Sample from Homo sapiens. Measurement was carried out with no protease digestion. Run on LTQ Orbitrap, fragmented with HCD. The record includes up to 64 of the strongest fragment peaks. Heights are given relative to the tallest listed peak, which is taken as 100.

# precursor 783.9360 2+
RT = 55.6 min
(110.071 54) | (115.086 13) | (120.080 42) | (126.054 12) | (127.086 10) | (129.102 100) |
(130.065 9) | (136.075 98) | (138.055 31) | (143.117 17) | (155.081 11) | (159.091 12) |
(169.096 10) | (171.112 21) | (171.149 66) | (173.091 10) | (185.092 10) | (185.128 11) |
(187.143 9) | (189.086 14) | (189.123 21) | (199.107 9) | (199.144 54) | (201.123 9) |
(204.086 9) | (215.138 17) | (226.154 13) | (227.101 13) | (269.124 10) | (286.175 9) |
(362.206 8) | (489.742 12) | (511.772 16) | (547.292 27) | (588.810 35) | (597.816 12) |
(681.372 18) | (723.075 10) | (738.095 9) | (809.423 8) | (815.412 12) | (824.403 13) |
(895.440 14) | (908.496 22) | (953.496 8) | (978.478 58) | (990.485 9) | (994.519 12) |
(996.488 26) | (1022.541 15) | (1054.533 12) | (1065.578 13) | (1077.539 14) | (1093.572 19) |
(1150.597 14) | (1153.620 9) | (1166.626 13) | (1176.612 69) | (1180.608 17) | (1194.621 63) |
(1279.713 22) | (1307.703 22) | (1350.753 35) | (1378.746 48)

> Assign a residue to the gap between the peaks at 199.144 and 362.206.
The spacing of 163.062 matches tyrosine (Y), whose residue mass is 163.063.

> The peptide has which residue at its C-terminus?
A, that is, alanine.

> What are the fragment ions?
Imm-Y at 136.075, internal AT-H2O at 155.081, y2-H2O at 171.112, a2 at 171.149, internal AT at 173.091, internal LA at 185.128, internal TL-CO at 187.143, y2 at 189.123, b2 at 199.144, internal TL at 215.138, internal ATL at 286.175, b3 at 362.206, b8++ at 511.772, b9++ at 547.292, b10-H2O++ at 588.810, b10++ at 597.816, b5 at 681.372, b7 at 908.496, b8 at 1022.541, a9 at 1065.578, b9 at 1093.572, a10 at 1166.626, b10-H2O at 1176.612, b10 at 1194.621, a11 at 1279.713, b11 at 1307.703, a12 at 1350.753, b12 at 1378.746

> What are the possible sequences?
VVYYRVQNATLAVA
Assignment confidence: very strong